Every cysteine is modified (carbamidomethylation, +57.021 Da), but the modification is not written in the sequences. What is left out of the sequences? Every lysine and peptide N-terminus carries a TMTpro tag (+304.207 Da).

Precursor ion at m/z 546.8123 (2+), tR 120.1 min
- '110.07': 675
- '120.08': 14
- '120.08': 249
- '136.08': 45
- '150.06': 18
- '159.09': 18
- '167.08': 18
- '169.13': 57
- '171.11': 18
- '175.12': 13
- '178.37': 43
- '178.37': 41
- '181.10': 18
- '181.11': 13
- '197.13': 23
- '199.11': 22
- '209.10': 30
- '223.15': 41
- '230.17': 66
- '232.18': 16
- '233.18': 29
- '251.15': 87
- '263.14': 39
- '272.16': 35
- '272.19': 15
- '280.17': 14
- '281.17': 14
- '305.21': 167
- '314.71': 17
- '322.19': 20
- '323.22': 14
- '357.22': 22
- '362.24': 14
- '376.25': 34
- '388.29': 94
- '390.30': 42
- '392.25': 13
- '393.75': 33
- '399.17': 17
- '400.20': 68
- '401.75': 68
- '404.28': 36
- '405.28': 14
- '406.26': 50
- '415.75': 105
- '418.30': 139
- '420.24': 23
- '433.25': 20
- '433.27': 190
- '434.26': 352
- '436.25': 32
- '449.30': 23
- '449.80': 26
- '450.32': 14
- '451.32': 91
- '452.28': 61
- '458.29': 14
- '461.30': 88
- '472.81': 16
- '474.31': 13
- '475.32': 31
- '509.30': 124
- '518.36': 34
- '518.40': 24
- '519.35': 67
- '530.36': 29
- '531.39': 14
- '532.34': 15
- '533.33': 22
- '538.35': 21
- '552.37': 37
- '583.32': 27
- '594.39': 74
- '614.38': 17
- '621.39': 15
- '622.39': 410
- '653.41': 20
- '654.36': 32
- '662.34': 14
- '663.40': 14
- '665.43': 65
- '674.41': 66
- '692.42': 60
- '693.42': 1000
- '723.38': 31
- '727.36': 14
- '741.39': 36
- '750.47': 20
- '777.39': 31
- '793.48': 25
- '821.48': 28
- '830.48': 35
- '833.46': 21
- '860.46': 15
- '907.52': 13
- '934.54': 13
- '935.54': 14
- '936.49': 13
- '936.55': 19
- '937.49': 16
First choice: FGLAHLM, probability 95%
Mods: only the fixed ones; Calculated mass: 1091.6122 Da; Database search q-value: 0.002; Protein match: Ubiquitin-fold modifier-conjugating enzyme 1 (Ufc1, Q9CR09); Species: Mus musculus; Termini: one end was not made by the enzyme
Marked peaks:
  693.42 b_4
  110.07 immonium H
  622.39 b_3
  120.08 immonium F
  305.21 cleaved tag
  509.30 b_2
  415.75 b_5²⁺
  251.15 int(HL)
  594.39 a_3
  400.20 y_3
  665.43 a_4
  452.28 b_1
  223.15 int(HL-CO)
  263.14 y_2
  830.48 b_5
  209.10 int(AH)
  322.19 int(LAH)
  171.11 int(GL)
  150.06 y_1
  181.11 int(AH-CO)

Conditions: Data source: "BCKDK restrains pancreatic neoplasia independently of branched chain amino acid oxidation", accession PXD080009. Organism(s): Mus musculus. The sample: material: pancreas tissue; extract: phosphopeptide enrichment (Fe-NTA). enzyme=trypsin. Run on Orbitrap Fusion Lumos, fragmented with HCD.